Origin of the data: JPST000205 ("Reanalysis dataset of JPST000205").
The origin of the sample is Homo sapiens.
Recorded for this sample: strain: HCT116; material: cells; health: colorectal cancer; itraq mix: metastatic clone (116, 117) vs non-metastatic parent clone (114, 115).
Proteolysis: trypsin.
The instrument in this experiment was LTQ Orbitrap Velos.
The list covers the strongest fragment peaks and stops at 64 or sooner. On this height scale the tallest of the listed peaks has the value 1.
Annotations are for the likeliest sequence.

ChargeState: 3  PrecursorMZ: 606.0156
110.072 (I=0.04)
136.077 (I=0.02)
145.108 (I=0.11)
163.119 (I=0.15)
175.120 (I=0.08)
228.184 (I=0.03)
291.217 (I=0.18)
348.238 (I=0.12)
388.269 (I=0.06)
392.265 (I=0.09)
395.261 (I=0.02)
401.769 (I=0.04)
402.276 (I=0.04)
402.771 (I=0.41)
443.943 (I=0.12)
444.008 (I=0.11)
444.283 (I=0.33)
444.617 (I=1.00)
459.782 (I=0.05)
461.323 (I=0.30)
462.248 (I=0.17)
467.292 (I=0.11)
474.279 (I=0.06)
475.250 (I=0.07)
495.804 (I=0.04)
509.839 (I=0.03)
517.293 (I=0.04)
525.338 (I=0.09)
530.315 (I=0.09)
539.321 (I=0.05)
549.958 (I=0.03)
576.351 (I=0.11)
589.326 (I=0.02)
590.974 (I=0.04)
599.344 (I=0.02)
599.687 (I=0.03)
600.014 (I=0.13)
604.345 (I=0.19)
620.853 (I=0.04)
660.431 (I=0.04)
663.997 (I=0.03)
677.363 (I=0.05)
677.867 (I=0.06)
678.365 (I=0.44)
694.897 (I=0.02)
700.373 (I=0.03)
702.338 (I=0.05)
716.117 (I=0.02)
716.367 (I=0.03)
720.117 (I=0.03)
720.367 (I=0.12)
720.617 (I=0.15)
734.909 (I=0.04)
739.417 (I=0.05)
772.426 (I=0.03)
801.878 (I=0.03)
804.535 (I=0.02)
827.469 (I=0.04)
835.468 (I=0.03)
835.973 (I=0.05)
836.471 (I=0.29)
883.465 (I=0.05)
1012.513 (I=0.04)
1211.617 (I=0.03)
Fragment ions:
136.077: imm(Y)
145.108: whole tag
291.217: y1
348.238: y2
402.771: b3^2
461.323: y3
467.292: b4^2
495.804: b5^2
530.315: b6-H2O^2
539.321: b6^2
576.351: y4
600.014: precursor-H2O^3
620.853: b7^2
678.365: b8^2
700.373: y10^2
734.909: b9^2
739.417: y5
804.535: b3
883.465: y7
1012.513: y8
Sequences that fit:
#1 (+144.10)-K(+144.10)K(+144.10)DEGSYDLGK(+144.10) (very strong)
Modifications: an iTRAQ 4-plex tag on the N-terminus, an iTRAQ 4-plex tag on K1, an iTRAQ 4-plex tag on K2 and an iTRAQ 4-plex tag on K11 | Calculated mass: 1815.0225 Da | Cleavages seen: 9 of 10 | From protein: Syndecan-4 (SDC4, P31431) | Neutral mass: 1815.025 Da